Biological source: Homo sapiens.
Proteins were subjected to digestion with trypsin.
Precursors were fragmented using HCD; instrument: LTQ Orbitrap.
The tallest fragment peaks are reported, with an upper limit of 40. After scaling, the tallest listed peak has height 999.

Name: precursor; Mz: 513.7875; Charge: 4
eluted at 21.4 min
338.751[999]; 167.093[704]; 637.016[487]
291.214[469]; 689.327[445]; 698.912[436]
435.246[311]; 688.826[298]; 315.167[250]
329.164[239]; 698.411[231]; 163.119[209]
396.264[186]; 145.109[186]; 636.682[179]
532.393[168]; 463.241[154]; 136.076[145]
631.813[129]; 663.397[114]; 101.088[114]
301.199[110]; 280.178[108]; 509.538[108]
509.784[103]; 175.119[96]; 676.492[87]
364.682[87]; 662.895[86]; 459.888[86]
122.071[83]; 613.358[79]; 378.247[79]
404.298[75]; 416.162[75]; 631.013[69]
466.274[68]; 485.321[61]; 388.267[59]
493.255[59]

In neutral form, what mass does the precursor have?
The calculation (m/z − 1.00728) × 4 returns 2051.121 Da.

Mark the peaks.
291.214 is y1; 676.492 is y3; 338.751 is y3 2+; 396.264 is y4 2+; 613.358 is y7 2+; 662.895 is y8 2+; 698.411 is y9 2+; 463.241 is b3; 329.164 is b4 2+; 364.682 is b5 2+; 688.826 is b10 2+; 435.246 is a3; 136.076 is immonium Y; 145.109 is whole tag; 663.397 is y8 2+ isotope; 689.327 is b10 2+ isotope

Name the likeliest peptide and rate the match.
1) [iTRAQ4plex]-GNFH[Carbamidomethyl]AVYRDDLK[iTRAQ4plex]K[iTRAQ4plex], 0.90

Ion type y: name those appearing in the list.
y1, y3, y4, y7, y8 and y9.